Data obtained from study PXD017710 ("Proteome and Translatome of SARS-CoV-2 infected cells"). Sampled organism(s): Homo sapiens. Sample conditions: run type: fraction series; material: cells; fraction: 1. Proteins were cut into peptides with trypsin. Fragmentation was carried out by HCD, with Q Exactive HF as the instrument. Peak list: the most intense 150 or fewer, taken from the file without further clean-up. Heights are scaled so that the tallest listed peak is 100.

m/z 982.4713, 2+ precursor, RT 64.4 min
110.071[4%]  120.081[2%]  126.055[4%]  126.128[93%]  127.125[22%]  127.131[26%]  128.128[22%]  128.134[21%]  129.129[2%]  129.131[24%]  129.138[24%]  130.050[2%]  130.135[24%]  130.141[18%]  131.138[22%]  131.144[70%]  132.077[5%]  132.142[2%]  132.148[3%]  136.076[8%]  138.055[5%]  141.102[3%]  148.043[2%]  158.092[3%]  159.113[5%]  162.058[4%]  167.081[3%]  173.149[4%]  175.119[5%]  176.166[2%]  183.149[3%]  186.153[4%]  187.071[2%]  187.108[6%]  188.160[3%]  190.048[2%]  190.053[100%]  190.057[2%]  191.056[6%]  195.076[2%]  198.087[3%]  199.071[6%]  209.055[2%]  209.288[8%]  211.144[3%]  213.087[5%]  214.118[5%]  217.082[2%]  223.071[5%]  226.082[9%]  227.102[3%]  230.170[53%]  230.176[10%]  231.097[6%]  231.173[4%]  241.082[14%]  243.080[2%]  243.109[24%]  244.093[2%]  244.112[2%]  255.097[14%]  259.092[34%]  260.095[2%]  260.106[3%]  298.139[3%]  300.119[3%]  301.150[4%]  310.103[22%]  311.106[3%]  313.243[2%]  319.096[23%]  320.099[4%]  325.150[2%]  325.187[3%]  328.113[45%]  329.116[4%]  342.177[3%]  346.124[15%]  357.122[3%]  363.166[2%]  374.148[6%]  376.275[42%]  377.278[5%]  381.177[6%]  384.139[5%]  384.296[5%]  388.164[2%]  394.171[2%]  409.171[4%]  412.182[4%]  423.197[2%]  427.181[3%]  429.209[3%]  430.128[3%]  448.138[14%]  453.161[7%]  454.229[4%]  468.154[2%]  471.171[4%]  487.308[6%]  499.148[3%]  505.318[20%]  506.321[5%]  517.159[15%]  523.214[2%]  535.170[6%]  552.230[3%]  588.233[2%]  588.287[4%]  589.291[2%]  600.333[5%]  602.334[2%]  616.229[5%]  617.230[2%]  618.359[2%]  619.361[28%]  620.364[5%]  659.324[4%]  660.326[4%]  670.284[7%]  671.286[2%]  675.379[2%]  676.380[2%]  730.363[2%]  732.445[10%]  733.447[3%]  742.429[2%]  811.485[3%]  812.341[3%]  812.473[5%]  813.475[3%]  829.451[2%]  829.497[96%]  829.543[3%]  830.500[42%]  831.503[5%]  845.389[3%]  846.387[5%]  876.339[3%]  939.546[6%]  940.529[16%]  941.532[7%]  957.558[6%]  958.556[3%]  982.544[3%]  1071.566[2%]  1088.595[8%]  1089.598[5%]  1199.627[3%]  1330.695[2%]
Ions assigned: y1 +K(+229.16) (376.275); y2 +E (505.318); y3 +N (619.361); y4 +L (732.445); y5 +P (829.497); y6 +Q (957.558); y7 +M (1088.595); y9 +NQ (1330.695); b1 +(+42.01)-M(+15.99) (190.053); b2 +E (319.096); b3 +E (448.138); b4 +S (535.170); b7 +VNQ (876.339); y2-H2O (487.308); y3-NH3 (602.334); y5-H2O (811.485); y5-NH3 (812.473); y6-H2O (939.546); y6-NH3 (940.529); y7-NH3 (1071.566); y8-NH3 (1199.627); b2-CH4SO (255.097); b3-CH4SO (384.139); b3-H2O (430.128); b4-CH4SO (471.171); b4-H2O (517.159); b5-H2O (616.229); b7-CH4SO (812.341); a1 (162.058); internal SV-CO (159.113); internal PL-CO (183.149); internal SV (187.108); internal ES-H2O (199.071); internal PL (211.144); internal VN (214.118); internal ES (217.082); internal NE-H2O (226.082); internal EE-CO (231.097); internal EE-H2O (241.082); internal NQ (243.109); internal NE (244.093); internal EE (259.092); internal QM (260.106); internal SVN (301.150); internal PLN (325.187); internal EES-H2O (328.113); internal VNQ (342.177); internal EES (346.124); internal NQM (374.148); internal QMQ (388.164); internal SVNQ (429.209); internal PLNE (454.229); tag ion (230.170); reporter ion (126.128); reporter ion (127.125); reporter ion (127.131); reporter ion (128.128); reporter ion (128.134); reporter ion (129.129); reporter ion (129.131); reporter ion (129.138); reporter ion (130.135); reporter ion (130.141); reporter ion (131.138); reporter ion (131.144); reporter ion iso1 (132.142); reporter ion iso1 (132.148); b1 iso1 (191.056); tag ion iso1 (231.173); internal NQ iso1 (244.112); internal EE iso1 (260.095); b2 iso1 (320.099); internal EES-H2O iso1 (329.116); y1 iso1 (377.278); y2 iso1 (506.321); b5-H2O iso1 (617.230); y3 iso1 (620.364); y4 iso1 (733.447); y5-NH3 iso1 (813.475); y5 iso1 (830.500); y5 iso2 (831.503); y6-NH3 iso1 (941.532); y6 iso1 (958.556); y7 iso1 (1089.598)
Best candidate: (+42.01)-M(+15.99)EESVNQMQPLNEK(+229.16) 99%
Molecular formula: C78[13C]4H135N20[15N]O30S2
Backbone bonds with an ion: 12 of 13
Species: Homo sapiens
Neutral mass: 1962.928 Da